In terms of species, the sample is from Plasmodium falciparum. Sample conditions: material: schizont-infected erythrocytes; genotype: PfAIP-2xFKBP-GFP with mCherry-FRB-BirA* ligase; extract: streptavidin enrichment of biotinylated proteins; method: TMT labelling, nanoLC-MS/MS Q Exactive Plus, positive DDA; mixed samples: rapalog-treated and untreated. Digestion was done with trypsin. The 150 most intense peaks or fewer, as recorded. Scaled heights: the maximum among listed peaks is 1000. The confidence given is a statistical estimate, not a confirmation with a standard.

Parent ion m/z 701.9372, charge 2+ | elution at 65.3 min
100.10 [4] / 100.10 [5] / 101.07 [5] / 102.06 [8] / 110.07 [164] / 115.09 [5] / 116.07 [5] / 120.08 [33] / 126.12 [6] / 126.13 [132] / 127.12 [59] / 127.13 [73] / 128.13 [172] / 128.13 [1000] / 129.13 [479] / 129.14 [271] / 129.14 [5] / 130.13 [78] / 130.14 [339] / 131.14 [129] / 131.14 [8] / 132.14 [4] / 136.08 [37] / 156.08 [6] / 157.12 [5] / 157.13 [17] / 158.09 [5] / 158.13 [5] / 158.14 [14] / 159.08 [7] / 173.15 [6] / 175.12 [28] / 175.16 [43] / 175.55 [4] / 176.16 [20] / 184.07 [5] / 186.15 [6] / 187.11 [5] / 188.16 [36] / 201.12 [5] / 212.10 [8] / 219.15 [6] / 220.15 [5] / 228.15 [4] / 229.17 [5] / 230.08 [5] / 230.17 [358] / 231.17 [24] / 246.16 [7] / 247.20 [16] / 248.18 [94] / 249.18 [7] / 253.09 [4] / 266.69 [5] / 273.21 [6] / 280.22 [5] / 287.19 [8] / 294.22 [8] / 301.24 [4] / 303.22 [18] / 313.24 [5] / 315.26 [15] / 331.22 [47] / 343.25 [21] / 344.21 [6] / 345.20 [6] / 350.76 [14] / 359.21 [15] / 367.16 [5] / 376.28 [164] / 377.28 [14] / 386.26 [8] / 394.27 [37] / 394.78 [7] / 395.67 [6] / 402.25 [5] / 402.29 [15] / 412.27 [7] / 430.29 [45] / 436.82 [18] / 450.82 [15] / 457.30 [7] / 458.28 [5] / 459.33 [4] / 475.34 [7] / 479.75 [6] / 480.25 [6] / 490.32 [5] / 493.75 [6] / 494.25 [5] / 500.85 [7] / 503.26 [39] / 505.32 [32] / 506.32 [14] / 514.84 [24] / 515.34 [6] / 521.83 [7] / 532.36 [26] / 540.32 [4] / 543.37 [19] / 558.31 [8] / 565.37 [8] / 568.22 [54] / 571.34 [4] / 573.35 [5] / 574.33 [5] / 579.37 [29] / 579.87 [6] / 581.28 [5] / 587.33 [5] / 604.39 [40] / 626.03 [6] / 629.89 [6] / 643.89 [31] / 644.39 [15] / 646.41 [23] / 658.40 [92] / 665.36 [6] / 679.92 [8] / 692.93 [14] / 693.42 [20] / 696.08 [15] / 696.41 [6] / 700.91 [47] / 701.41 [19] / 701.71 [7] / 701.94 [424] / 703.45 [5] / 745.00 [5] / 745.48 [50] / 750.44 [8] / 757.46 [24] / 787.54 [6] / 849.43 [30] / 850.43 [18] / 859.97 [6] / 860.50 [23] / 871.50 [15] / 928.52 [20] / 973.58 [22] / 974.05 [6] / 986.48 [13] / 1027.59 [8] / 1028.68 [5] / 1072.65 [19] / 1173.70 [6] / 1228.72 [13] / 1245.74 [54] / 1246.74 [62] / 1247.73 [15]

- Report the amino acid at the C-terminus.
  K, that is, lysine.

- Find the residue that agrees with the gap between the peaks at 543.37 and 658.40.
  Observed 115.03, residue mass 115.03, matched to aspartate (D).

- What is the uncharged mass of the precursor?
  In daltons, 1401.860, from (m/z − 1.00728) × 2.

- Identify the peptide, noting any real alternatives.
  1) [+229.1629]-TVIDVNGVK[+229.1629]	0.99

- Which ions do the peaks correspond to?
  126.12: tag reporter | 126.13: tag reporter | 127.12: tag reporter | 127.13: tag reporter | 128.13: tag reporter | 128.13: tag reporter | 129.13: tag reporter | 129.14: tag reporter | 129.14: tag reporter | 130.13: tag reporter | 130.14: tag reporter | 131.14: tag reporter | 131.14: tag reporter | 132.14: tag reporter 13C | 230.17: whole tag | 231.17: whole tag 13C | 303.22: a1+ | 331.22: b1+ | 376.28: y1+ | 377.28: y1+ 13C | 402.29: a2+ | 412.27: b2-H2O+ | 430.29: b2+ | 475.34: y2+ | 532.36: y3+ | 543.37: b3+ | 646.41: y4+ | 658.40: b4+ | 692.93: p-H2O++ | 693.42: p-NH3++ | 701.94: p++ | 745.48: y5+ | 757.46: b5+ | 860.50: y6+ | 871.50: b6+ | 928.52: b7+ | 973.58: y7+ | 1027.59: b8+ | 1072.65: y8+

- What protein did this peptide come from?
  T-cell immunomodulatory protein homolog (PFE1445c, Q8I3H7), residues 584 to 592.